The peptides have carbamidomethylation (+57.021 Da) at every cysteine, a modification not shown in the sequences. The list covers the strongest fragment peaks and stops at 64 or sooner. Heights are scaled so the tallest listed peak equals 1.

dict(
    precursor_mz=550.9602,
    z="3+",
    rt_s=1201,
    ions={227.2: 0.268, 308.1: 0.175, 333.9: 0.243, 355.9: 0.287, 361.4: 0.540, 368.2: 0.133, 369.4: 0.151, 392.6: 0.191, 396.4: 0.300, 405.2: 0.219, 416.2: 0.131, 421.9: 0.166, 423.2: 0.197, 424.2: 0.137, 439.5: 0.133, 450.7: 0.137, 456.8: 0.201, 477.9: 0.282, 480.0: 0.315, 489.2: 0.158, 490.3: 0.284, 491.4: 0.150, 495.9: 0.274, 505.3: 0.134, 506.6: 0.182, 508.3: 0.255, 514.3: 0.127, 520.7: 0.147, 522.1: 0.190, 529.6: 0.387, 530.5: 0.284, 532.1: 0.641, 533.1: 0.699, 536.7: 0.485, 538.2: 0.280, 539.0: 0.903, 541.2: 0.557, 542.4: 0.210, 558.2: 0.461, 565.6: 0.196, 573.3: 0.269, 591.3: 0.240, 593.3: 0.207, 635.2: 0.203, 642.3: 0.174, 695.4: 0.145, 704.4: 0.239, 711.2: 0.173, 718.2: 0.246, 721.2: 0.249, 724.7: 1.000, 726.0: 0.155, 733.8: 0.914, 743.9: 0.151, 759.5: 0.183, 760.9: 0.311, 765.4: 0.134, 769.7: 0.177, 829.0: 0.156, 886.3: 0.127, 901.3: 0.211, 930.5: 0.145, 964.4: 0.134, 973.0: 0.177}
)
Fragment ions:
mz,ion
558.2,y6
721.2,y7 +Y
361.4,y7(2+)
733.8,y15(2+)
711.2,b7-H2O
Match: LATDKEAGGSYGIAVAK (prob. 0.85)
Elemental formula: C72H119N19O25
Precursor mass error: -2.2 ppm
Intensity explained: 13%
Backbone bonds with an ion: 3 of 16
Protein: Amino acid ABC transporter substrate-binding protein (PAAT family) /amino acid ABC transporter membrane protein (PAAT family) (C8U37_12315, A0A2T5IBW2)
Protein positions: 445-461
Protein's organism: Trichococcus patagoniensis
Stretches of unproven order: L1-A2, T3-S10, G12-K17

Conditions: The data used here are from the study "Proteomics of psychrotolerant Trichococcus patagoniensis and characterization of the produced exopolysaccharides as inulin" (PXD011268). The sample is from Trichococcus patagoniensis. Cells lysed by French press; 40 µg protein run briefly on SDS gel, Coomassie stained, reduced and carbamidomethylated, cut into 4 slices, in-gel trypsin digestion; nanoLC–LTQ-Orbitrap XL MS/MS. The sample: strain: DSM 18806T; material: cells; treatment: growth at 30 °C; extract: French press lysate, in-gel tryptic digest; fraction: gel slice a. Proteolytic enzyme: trypsin. Fragmented by CID. Fragment tolerance: 0.5 m/z.